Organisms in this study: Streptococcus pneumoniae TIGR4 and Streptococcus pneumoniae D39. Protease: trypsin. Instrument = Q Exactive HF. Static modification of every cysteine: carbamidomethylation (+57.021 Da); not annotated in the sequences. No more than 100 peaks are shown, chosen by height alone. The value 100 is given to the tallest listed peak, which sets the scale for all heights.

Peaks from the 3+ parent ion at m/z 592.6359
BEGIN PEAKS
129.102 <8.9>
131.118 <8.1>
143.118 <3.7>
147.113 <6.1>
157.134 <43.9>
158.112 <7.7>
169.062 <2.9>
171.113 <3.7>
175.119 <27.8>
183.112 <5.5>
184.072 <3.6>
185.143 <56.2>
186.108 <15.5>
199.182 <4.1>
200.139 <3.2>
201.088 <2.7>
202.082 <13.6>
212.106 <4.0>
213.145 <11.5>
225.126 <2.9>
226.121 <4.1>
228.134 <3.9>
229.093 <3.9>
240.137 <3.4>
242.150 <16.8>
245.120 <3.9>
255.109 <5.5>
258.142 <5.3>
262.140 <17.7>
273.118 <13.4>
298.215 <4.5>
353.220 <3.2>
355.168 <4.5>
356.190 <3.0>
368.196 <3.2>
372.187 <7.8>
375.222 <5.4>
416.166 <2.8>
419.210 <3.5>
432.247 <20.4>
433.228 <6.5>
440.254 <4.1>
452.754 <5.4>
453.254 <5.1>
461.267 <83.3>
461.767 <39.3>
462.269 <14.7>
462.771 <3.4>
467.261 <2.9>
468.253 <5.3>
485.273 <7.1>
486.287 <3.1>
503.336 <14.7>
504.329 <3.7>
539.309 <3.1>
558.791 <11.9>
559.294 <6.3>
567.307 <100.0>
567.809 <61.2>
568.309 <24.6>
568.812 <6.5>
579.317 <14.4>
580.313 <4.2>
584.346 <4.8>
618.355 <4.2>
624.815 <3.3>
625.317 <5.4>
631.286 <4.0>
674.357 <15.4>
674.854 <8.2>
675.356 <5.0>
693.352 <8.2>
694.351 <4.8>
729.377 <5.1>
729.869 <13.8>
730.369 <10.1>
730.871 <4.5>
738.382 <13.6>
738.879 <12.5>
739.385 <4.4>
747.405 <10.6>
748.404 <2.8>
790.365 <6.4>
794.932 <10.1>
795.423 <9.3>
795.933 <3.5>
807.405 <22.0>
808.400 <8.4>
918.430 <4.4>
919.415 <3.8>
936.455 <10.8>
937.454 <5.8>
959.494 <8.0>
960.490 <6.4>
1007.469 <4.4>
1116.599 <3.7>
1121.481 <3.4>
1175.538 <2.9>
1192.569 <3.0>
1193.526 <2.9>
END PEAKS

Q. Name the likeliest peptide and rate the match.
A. VLNSAVANAENNFGLDK - confident, 99%

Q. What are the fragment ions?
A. 129.102 = y1-H2O; 147.113 = y1; 242.150 = int(AVA); 255.109 = int(NSA-H2O); 262.140 = y2; 273.118 = int(NSA); 372.187 = int(NSAV); 375.222 = y3; 432.247 = y4; 467.261 = b5-H2O; 468.253 = b5-NH3; 485.273 = b5; 567.307 = b6-NH3; 568.309 = b6-NH3 iso1; 579.317 = y5; 584.346 = b6; 693.352 = y6; 694.351 = y6 iso1; 790.365 = y7-NH3; 807.405 = y7; 918.430 = y8-H2O; 919.415 = y8-NH3; 936.455 = y8; 937.454 = y8 iso1; 1007.469 = y9; 1175.538 = y11-NH3; 1192.569 = y11

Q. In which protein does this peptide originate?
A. Large ribosomal subunit protein uL22 (rplV, Q04MN1, Streptococcus pneumoniae), residues 54 to 70.

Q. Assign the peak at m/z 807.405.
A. For m/z 807.405, the assignment is y7: the last 7 residues (NNFGLDK), charge 1+.

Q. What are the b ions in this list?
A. b5 and b6.

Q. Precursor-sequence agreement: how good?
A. Since the calculated m/z is 592.6356, the error works out to +0.5 ppm.